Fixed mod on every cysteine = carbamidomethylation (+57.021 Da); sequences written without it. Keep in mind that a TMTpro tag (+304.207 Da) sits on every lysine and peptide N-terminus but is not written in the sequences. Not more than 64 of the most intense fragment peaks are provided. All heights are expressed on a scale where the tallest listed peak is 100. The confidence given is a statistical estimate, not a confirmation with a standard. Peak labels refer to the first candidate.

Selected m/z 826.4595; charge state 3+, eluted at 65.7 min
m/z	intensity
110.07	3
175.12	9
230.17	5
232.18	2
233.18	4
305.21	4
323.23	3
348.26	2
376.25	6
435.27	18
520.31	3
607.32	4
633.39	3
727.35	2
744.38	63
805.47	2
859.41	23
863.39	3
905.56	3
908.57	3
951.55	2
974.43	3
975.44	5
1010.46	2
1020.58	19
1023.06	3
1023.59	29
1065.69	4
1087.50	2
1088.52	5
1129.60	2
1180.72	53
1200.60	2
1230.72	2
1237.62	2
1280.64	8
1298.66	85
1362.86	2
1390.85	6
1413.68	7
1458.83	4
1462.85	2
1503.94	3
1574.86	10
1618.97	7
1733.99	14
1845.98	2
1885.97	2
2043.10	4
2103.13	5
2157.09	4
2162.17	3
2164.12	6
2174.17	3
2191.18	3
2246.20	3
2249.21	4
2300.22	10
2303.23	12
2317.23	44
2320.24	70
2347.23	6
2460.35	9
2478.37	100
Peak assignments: y1 +R = 175.12, y3 +FI = 435.27, y5 +GD = 607.32, y6 +H = 744.38, y7 +D = 859.41, y8 +D = 974.43, y10 +LL = 1200.60, y15++ = 1023.06, b1 +A = 376.25, b3 +GS = 520.31, b4 +L = 633.39, b5 +K = 1065.69, b6 +D = 1180.72, b8 +PL = 1390.85, b9 +L = 1503.94, b10 +D = 1618.97, b11 +D = 1733.99, b14 +HGD = 2043.10, y6-NH3 = 727.35, y11-NH3 = 1280.64, a1 = 348.26, a8 = 1362.86, immonium H = 110.07, whole tag = 305.21
Plausible peptides:
* AGSLKDPLLDDHGDFIR (confidence 99%)
PTMs: only the fixed ones | Chemical formula: C98[13C]14H179N25[15N]4O33 | Calculated mass: 2476.3571 Da | Bonds covered: 14 of 16 | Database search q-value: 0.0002 | Measured neutral mass: 2476.357 Da

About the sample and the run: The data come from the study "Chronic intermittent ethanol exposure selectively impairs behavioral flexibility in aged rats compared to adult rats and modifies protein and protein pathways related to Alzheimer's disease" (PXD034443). The sample material stems from Rattus norvegicus. The sample: material: hippocampus; time: aged (70 weeks old at start); tmt mix: ethanol gavage and water gavage rats; fraction: 1. Proteolysis was carried out with trypsin. Measured on Q Exactive HF.